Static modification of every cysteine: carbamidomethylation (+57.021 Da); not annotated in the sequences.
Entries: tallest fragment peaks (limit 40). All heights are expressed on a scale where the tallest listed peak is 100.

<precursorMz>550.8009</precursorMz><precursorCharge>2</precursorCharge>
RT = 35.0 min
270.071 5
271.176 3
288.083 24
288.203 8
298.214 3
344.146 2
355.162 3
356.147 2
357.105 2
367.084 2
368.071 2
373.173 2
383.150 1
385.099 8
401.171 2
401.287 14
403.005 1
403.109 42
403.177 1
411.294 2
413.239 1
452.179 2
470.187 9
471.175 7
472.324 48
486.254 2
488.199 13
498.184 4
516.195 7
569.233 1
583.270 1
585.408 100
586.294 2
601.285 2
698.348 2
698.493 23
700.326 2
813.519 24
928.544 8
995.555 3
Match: DGDDILALIR
Confidence: 0.99
Mods: none
Elemental formula: C47H81N13O17
Monoisotopic mass: 1099.5873 Da
Intensity explained: 87%
Bond coverage: 7 of 9
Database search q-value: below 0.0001
Species: Myxococcus xanthus
Interpreted peaks: 288.20 y2 | 401.29 y3 | 472.32 y4 | 585.41 y5 | 698.49 y6 | 813.52 y7 | 928.54 y8 | 288.08 b3 | 403.11 b4 | 516.20 b5 | 271.18 y2-NH3 | 270.07 b3-H2O | 385.10 b4-H2O | 498.18 b5-H2O | 488.20 a5 | 298.21 internal-ILA | 344.15 internal-DDI | 411.29 internal-ILAL | 413.24 internal-DILA

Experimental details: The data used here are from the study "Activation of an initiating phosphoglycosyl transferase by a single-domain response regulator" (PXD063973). The biological material was derived from Myxococcus xanthus DK 1622. Experimental condition: strain: DK1622 background; material: cells. Digestion enzyme: trypsin. Note that the data were acquired on Orbitrap Exploris 480 with HCD fragmentation.